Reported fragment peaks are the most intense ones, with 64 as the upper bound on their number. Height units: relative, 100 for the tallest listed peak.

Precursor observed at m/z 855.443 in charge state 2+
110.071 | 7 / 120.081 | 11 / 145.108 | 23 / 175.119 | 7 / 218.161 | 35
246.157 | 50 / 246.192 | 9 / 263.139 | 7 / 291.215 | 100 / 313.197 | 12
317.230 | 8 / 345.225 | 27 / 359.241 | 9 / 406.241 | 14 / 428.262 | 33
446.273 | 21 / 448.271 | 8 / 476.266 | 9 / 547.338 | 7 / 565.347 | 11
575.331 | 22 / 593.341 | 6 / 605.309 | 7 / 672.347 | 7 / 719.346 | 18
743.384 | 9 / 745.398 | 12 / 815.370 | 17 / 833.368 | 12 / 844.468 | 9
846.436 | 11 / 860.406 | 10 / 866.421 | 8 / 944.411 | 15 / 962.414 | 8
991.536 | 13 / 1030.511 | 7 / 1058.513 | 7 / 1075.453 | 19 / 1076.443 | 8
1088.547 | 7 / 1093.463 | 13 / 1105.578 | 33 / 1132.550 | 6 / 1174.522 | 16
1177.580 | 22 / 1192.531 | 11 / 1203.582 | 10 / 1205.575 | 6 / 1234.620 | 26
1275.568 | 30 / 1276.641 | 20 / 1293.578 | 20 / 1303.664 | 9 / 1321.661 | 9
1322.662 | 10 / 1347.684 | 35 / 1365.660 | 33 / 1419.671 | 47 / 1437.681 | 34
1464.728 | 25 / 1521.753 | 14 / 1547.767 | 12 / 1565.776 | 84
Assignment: no reliable match
Observed mass: 1708.871 Da

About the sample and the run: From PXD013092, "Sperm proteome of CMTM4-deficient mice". Sample origin: Mus musculus. Recorded for this sample: material: sperm; itraq mix: Cmtm4 knockout and wild type. Digest: trypsin. Note that the instrument was Q Exactive.